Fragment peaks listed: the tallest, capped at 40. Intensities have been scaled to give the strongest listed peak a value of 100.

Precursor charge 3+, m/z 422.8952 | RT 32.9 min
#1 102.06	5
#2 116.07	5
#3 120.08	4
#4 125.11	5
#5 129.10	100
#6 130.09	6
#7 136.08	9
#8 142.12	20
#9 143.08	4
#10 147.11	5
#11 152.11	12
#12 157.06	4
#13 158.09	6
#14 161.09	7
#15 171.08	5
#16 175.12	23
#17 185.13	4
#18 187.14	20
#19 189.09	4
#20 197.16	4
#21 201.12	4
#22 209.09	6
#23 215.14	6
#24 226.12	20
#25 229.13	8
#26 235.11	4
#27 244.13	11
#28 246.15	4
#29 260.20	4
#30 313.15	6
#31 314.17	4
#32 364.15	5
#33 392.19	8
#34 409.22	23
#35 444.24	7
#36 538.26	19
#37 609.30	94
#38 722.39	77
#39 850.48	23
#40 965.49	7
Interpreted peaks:
| m/z | ion |
|---|---|
| 175.12 | y1 +R |
| 246.15 | y2 +A |
| 409.22 | y3 +Y |
| 538.26 | y4 +E |
| 609.30 | y5 +A |
| 722.39 | y6 +L |
| 850.48 | y7 +K |
| 215.14 | b2 +LT |
| 158.09 | y1-NH3 |
| 229.13 | y2-NH3 |
| 392.19 | y3-NH3 |
| 187.14 | a2 |
| 161.09 | int. TS-CO |
| 171.08 | int. TS-H2O |
| 185.13 | int. LA |
| 189.09 | int. TS |
| 235.11 | int. YA |
| 244.13 | int. DK |
| 314.17 | int. LAE |
| 364.15 | int. AEY |
| 444.24 | int. SDKL |
| 102.06 | immonium E |
| 136.08 | immonium Y |
Best hit: LTSDKLAEYAR
ID confidence: confident
Intensity explained: 63% | Cleavages seen: 8 of 10 | Order not fixed by the main ion series: L1-T2, S3-D4

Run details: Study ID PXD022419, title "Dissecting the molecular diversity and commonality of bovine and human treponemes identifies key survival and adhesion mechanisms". Experimental condition: material: cell pellet. Cleavage enzyme: trypsin. The instrument was Q Exactive.